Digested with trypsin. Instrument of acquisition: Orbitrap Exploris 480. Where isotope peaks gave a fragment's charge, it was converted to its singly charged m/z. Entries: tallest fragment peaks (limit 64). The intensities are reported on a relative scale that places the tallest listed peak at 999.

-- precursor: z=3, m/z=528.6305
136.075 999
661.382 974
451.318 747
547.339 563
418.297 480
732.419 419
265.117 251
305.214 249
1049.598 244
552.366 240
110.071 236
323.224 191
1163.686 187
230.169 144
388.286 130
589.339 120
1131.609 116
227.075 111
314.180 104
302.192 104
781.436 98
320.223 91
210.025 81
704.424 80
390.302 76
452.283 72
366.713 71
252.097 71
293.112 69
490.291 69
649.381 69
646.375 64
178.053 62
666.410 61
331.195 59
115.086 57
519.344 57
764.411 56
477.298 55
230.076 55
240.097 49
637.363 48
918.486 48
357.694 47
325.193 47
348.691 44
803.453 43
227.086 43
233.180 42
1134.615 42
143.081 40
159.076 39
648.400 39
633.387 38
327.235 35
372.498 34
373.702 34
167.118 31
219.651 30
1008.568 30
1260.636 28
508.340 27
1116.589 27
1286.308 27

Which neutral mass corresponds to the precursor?
1582.870 Da, from (m/z − 1.00728) × 3.

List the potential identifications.
(+304.21)-LENAADNTK(+304.21) - strong, 90%

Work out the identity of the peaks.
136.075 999 unassigned
661.382 974 b3
451.318 747 y1
547.339 563 b2
418.297 480 b1
732.419 419 b4
265.117 251 unassigned
305.214 249 cleaved tag
1049.598 244 unassigned
552.366 240 y2
110.071 236 unassigned
323.224 191 unassigned
1163.686 187 unassigned
230.169 144 unassigned
388.286 130 unassigned
589.339 120 unassigned
1131.609 116 unassigned
227.075 111 unassigned
314.180 104 unassigned
302.192 104 unassigned
781.436 98 y4
320.223 91 unassigned
210.025 81 unassigned
704.424 80 a4
390.302 76 a1
452.283 72 unassigned
366.713 71 unassigned
252.097 71 unassigned
293.112 69 unassigned
490.291 69 unassigned
649.381 69 y3-NH3
646.375 64 unassigned
178.053 62 unassigned
666.410 61 y3
331.195 59 unassigned
115.086 57 internal AA-CO
519.344 57 a2
764.411 56 y4-NH3
477.298 55 unassigned
230.076 55 internal DN
240.097 49 unassigned
637.363 48 unassigned
918.486 48 b6
357.694 47 unassigned
325.193 47 y3-NH3++
348.691 44 unassigned
803.453 43 b5
227.086 43 unassigned
233.180 42 unassigned
1134.615 42 unassigned
143.081 40 internal AA
159.076 39 unassigned
648.400 39 y3-H2O
633.387 38 a3
327.235 35 unassigned
372.498 34 unassigned
373.702 34 unassigned
167.118 31 unassigned
219.651 30 unassigned
1008.568 30 unassigned
1260.636 28 unassigned
508.340 27 unassigned
1116.589 27 unassigned
1286.308 27 unassigned

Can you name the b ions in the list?
b1, b2, b3, b4, b5 and b6.

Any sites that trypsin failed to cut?
Zero.